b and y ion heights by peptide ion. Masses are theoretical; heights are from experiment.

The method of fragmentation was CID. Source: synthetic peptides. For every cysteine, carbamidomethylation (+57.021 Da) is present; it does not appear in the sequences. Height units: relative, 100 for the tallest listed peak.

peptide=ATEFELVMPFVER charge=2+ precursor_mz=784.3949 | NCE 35
304.162 4 y2
389.699 2 y6++
403.230 2 y3
449.203 2 b4
550.298 5 y4
560.297 5 y9++
578.246 8 b5
633.831 2 y10++
647.351 100 y5
691.330 28 b6
698.352 3 y11++
748.876 2 y12++
778.392 34 y6
790.398 5 b7
877.460 48 y7
921.439 54 b8
990.544 21 y8
1018.491 1 b9
1119.587 9 y9
1165.560 3 b10
1264.628 4 b11
1266.655 4 y10
1393.671 2 b12

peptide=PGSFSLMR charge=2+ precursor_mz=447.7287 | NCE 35
155.081 27 b2
175.119 10 y1
242.114 26 b3
306.159 15 y2
370.692 15 y6++
389.182 12 b4
419.243 30 y3
476.214 6 b5
506.276 64 y4
589.298 3 b6
653.344 43 y5
720.339 4 b7
740.376 91 y6
797.397 100 y7

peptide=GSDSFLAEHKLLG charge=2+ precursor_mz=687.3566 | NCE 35
302.207 2 y3
347.120 3 b4
430.302 10 y4
440.766 4 y8++
472.709 1 b9++
494.188 6 b5
514.300 3 y9++
536.757 8 b10++
557.816 16 y10++
567.361 15 y5
593.299 100 b11++
607.272 9 b6
615.330 8 y11++
649.841 83 b12++
658.846 7 y12++
678.309 9 b7
696.404 4 y6
767.441 22 y7
807.352 6 b8
880.525 19 y8
944.411 11 b9
1027.594 5 y9
1072.506 19 b10
1114.625 2 y10
1185.590 7 b11

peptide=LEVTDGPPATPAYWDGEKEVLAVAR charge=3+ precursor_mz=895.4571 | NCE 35
342.202 3 b3
443.250 2 b4
536.311 3 y10++
558.277 7 b5
593.825 1 y11++
615.298 6 b6
686.865 3 y12++
757.457 1 y7
768.396 1 y13++
809.404 11 b8
852.441 25 y15++
880.441 3 b9
885.552 3 y8
902.965 5 y16++
938.484 3 y17++
964.457 1 b18++
981.489 3 b10
987.010 15 y18++
1035.536 100 y19++
1064.047 85 y20++
1071.616 3 y10
1121.561 37 y21++
1172.084 42 y22++
1221.619 12 y23++

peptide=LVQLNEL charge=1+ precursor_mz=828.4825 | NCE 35
341.218 24 b3
375.187 2 y3
454.302 16 b4
488.271 9 y4
568.345 22 b5
616.330 34 y5
697.388 100 b6
715.398 4 y6

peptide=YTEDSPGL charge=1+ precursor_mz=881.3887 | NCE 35
265.118 2 b2
286.176 24 y3
373.208 14 y4
394.161 4 b3
488.235 4 y5
509.188 3 b4
596.220 100 b5
617.278 9 y6
693.273 7 b6
718.325 2 y7
750.294 12 b7

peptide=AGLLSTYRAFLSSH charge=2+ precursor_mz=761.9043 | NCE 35
242.150 5 b3
243.109 13 y2
330.141 30 y3
355.234 5 b4
409.219 2 y7++
431.743 1 b8++
442.266 4 b5
443.225 22 y4
467.261 2 b9++
490.751 3 y8++
540.795 8 b10++
541.275 5 y9++
543.314 4 b6
584.791 33 y10++
590.293 18 y5
597.338 8 b11++
641.333 45 y11++
661.330 22 y6
684.370 6 b13++
697.875 27 y12++
706.377 8 b7
726.386 20 y13++
817.432 18 y7
862.478 28 b8
933.515 23 b9
980.495 27 y8
1080.584 65 b10
1081.542 58 y9
1168.575 55 y10
1193.668 99 b11
1280.700 60 b12
1281.659 39 y11
1367.732 100 b13

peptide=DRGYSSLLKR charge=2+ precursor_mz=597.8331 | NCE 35
175.119 6 y1
272.135 4 b2
303.214 2 y2
329.157 1 b3
416.298 4 y3
433.758 2 y7++
446.730 2 b8++
462.269 28 y8++
492.220 5 b4
510.777 5 b9++
529.382 5 y4
540.320 100 y9++
579.252 24 b5
616.414 4 y5
666.284 4 b6
703.446 6 y6
779.368 5 b7
866.509 3 y7
892.452 7 b8
923.531 13 y8
1020.547 27 b9

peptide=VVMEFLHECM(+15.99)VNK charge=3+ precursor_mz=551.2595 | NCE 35
199.144 9 b2
467.199 1 y7++
523.742 3 y8++
597.276 4 y9++
661.797 12 y10++
727.317 100 y11++
776.852 11 y12++

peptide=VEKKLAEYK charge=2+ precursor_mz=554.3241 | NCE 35
229.118 8 b2
299.700 1 b5++
310.176 60 y2
335.218 1 b6++
357.213 3 b3
376.221 2 y6++
399.740 2 b7++
439.219 8 y3
440.269 100 y7++
481.271 4 b8++
485.308 11 b4
504.790 18 y8++
510.256 17 y4
598.392 8 b5
623.340 31 y5
669.429 7 b6
751.435 47 y6
798.472 60 b7
879.530 30 y7
961.535 18 b8
1008.572 2 y8

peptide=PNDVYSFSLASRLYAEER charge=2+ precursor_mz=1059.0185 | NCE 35
304.162 3 y2
327.130 2 b3
426.198 3 b4
504.241 1 y4
589.262 2 b5
604.325 1 y10++
647.841 1 y11++
667.305 5 y5
669.328 1 b12++
676.294 1 b6
721.375 3 y12++
764.891 3 y13++
780.389 7 y6
807.402 2 b14++
823.362 3 b7
846.423 6 y14++
895.957 100 y15++
907.441 2 b16++
910.394 2 b8
936.490 2 y7
953.471 15 y16++
971.963 5 b17++
1010.492 6 y17++
1023.478 10 b9
1094.559 2 y9
1181.547 2 b11
1207.643 3 y10
1294.675 1 y11
1337.648 5 b12
1441.743 1 y12
1450.733 4 b13
1528.775 2 y13
1613.796 4 b14
1684.833 3 b15
1813.875 30 b16
1942.918 19 b17

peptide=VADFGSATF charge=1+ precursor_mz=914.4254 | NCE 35
286.140 2 b3
425.203 1 y4
433.208 3 b4
482.225 6 y5
490.230 10 b5
577.262 19 b6
629.293 24 y6
648.299 89 b7
744.320 16 y7
749.346 100 b8
815.357 1 y8

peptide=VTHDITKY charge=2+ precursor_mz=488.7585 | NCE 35
182.081 18 y1
201.123 6 b2
227.108 1 b4++
310.176 9 y2
320.171 5 y5++
338.182 7 b3
388.701 100 y6++
398.222 26 b7++
411.224 7 y3
439.224 29 y7++
453.209 11 b4
524.308 8 y4
566.293 13 b5
639.335 19 y5
667.341 30 b6
776.394 24 y6
795.436 17 b7
877.441 3 y7

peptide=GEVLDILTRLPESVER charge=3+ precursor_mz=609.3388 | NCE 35
187.071 1 b2
286.140 3 b3
304.162 2 y2
358.682 22 y6++
399.224 2 b4
403.230 2 y3
415.224 3 y7++
490.262 35 y4
493.275 9 y8++
499.287 100 b9++
514.251 2 b5
543.799 11 y9++
555.830 27 b10++
600.341 6 y10++
619.305 4 y5
627.335 3 b6
656.883 7 y11++
668.877 1 b12++
712.393 3 b13++
714.396 12 y12++
716.357 99 y6
740.419 4 b7
761.927 3 b14++
770.938 27 y13++
820.473 11 y14++
829.441 9 y7
841.467 3 b8
997.568 20 b9
1110.652 8 b10